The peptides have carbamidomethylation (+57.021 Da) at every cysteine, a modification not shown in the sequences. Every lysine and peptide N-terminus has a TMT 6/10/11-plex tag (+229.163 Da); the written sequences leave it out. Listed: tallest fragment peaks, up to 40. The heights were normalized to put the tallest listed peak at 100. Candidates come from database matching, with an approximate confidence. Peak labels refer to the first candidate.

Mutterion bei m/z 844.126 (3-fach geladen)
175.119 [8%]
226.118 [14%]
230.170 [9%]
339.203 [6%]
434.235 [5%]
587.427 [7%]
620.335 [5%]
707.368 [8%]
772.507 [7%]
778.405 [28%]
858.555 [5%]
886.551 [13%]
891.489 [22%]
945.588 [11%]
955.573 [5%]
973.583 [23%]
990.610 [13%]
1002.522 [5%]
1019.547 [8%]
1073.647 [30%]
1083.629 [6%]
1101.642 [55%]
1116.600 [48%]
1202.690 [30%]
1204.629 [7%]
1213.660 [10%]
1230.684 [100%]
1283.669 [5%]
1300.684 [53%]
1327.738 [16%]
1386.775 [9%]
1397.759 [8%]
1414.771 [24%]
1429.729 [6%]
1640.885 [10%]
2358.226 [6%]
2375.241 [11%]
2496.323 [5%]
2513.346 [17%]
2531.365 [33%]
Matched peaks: 175.119 y1 +R, 434.235 y4 +AST, 620.335 y6 +SV, 707.368 y7 +S, 778.405 y8 +A, 891.489 y9 +L, 1019.547 y10 +Q, 1116.600 y11 +P, 1300.684 y13 +PS, 1429.729 y14 +E, 587.427 b1 +K, 772.507 b3 +AN, 886.551 b4 +N, 973.583 b5 +S, 1101.642 b6 +Q, 1230.684 b7 +E, 1327.738 b8 +P, 1414.771 b9 +S, 1002.522 y10-NH3, 1283.669 y13-NH3, 955.573 b5-H2O, 1083.629 b6-H2O, 1213.660 b7-NH3, 858.555 a4, 945.588 a5, 1073.647 a6, 1202.690 a7, 1386.775 a9, 226.118 internal-PQ, 339.203 internal-PQL, 230.170 intact tag
Candidate: KANNSQEPSPQLASSVASTR [99%]
PTMs: only the fixed ones | Theoretical neutral mass: 2529.3553 Da | Cleavages seen: 15 of 19 | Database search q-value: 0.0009 | Protein: PDZ and LIM domain protein 5 (PDLIM5, Q96HC4) | Species: Homo sapiens | Observed mass: 2529.356 Da | Order not fixed by the main ion series: A2-N3, S15-V16, A17-T19

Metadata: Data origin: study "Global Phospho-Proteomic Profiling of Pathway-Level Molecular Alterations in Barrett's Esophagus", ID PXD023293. Sample species: Homo sapiens. Conditions of this sample: material: esophageal biopsy; multiplexed: Barrett's esophagus, paired adjacent normal and non-Barrett's control biopsies. Protease for the digest: trypsin. Acquired on Q Exactive HF-X. Fragments with a clear isotope pattern were recalculated as singly charged ions.